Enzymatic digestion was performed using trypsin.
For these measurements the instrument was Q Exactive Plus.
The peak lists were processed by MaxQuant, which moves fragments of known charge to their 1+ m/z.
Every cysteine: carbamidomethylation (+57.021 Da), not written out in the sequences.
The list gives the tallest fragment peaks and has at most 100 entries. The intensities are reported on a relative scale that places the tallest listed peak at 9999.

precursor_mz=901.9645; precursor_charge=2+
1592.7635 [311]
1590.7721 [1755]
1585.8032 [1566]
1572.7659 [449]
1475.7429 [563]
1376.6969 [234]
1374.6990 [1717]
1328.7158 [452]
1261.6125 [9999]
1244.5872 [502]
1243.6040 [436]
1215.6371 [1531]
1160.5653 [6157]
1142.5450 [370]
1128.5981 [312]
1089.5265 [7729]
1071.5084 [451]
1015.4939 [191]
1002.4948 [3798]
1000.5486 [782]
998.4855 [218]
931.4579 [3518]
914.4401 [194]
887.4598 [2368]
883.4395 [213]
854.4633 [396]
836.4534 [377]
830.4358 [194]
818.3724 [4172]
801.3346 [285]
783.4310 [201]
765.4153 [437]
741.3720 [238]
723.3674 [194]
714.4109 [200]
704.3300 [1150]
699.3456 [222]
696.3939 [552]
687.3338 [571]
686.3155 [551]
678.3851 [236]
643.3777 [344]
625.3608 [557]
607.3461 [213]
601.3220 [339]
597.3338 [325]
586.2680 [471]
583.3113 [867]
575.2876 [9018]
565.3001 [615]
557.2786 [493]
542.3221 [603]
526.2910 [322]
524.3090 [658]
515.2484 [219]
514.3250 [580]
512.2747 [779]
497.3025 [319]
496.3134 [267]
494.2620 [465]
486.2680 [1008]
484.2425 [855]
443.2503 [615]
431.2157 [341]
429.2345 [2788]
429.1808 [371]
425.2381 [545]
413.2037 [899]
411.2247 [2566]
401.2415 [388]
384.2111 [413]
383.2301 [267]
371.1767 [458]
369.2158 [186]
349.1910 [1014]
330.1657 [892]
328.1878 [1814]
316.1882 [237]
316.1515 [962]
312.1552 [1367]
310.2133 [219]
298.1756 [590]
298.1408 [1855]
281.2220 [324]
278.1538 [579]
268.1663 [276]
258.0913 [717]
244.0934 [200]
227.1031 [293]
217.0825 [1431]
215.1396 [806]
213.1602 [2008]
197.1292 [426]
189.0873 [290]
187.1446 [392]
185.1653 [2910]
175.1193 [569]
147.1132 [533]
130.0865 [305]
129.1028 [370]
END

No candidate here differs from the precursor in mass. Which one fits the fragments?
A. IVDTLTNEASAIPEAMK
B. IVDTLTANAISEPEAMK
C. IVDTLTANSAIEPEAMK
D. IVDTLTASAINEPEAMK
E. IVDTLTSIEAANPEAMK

Choice D, IVDTLTASAINEPEAMK. Totals of matched b and y ions: 14 for A, 17 for B, 17 for C, 19 for D and 14 for E.

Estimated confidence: secure, 99%
Labelled peaks: y1-H2O at 129.1028, y1-NH3 at 130.0865, y1 at 147.1132, a2 at 185.1653, internal TL-CO at 187.1446, internal DT-CO at 189.0873, internal TL-H2O at 197.1292, b2 at 213.1602, internal TL at 215.1396, internal DT at 217.0825, internal EP at 227.1031, internal NE at 244.0934, y2 at 278.1538, internal PEA at 298.1408, internal TLT-H2O at 298.1756, internal DTL-H2O at 312.1552, internal VDT at 316.1515, internal TLT at 316.1882, b3 at 328.1878, internal DTL at 330.1657, y3 at 349.1910, a4 at 401.2415, b4-H2O at 411.2247, internal PEAM at 429.1808, b4 at 429.2345, internal DTLT at 431.2157, a5 at 514.3250, b5-H2O at 524.3090, b5 at 542.3221, y5-H2O at 557.2786, y5 at 575.2876, b6-H2O at 625.3608, y6-H2O at 686.3155, b7-H2O at 696.3939, y6 at 704.3300, b7 at 714.4109, b8-H2O at 783.4310, y7 at 818.3724, b9-H2O at 854.4633, y8 at 931.4579, y9 at 1002.4948, y10-H2O at 1071.5084, y10 at 1089.5265, y11-H2O at 1142.5450, y11 at 1160.5653, y12-H2O at 1243.6040, y12-NH3 at 1244.5872, y12 at 1261.6125, y13 at 1374.6990, y14 at 1475.7429, y15-H2O at 1572.7659, y15 at 1590.7721